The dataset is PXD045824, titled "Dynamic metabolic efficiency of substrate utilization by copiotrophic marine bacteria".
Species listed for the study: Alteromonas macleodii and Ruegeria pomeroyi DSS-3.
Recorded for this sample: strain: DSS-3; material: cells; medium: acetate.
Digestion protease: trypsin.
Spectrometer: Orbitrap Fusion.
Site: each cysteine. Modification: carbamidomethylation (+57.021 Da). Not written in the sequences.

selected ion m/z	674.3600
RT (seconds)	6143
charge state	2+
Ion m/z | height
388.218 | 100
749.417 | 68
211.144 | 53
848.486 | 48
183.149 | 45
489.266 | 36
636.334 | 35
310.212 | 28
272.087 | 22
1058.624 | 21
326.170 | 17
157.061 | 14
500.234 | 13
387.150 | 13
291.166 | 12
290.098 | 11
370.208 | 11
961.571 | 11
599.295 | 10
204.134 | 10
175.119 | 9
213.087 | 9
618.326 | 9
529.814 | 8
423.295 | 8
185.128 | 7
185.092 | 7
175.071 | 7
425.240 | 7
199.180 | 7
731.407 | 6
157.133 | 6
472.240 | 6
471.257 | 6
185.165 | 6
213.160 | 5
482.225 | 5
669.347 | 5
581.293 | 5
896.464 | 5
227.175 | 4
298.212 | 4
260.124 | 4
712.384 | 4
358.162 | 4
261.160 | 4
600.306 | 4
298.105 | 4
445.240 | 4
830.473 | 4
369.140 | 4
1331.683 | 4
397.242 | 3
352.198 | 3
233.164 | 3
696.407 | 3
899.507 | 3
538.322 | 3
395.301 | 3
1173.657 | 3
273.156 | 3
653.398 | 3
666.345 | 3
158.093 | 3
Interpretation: SSDPLVLFTPSGK [99%]
Formula: C61H98N14O20
Monoisotopic mass: 1346.7082 Da
Share of listed intensity explained: 86%
Source protein: Iron-sulfur cluster-binding protein (SPO2041, Q5LRT3)
Location: 2-14
Taxon: Ruegeria pomeroyi
Precursor neutral mass: 1346.705 Da
Ions assigned:
157.061: b(2)-H2O
175.071: b(2)
183.149: internal-PL-CO
185.092: internal-PS
185.165: internal-LV-CO
204.134: y(2)
211.144: internal-PL
213.087: internal-DP
213.160: internal-LV
233.164: internal-LF-CO
261.160: internal-LF
272.087: b(3)-H2O
273.156: y(3)-H2O
290.098: b(3)
291.166: y(3)
310.212: internal-PLV
326.170: internal-DPL
369.140: b(4)-H2O
370.208: y(4)-H2O
387.150: b(4)
388.218: y(4)
423.295: internal-PLVL
425.240: internal-DPLV
471.257: y(5)-H2O
472.240: y(5)-NH3
482.225: b(5)-H2O
489.266: y(5)
500.234: b(5)
529.814: y(10)²⁺
581.293: b(6)-H2O
618.326: y(6)-H2O
636.334: y(6)
712.384: b(7)
731.407: y(7)-H2O
749.417: y(7)
830.473: y(8)-H2O
848.486: y(8)
961.571: y(9)
1058.624: y(10)
1173.657: y(11)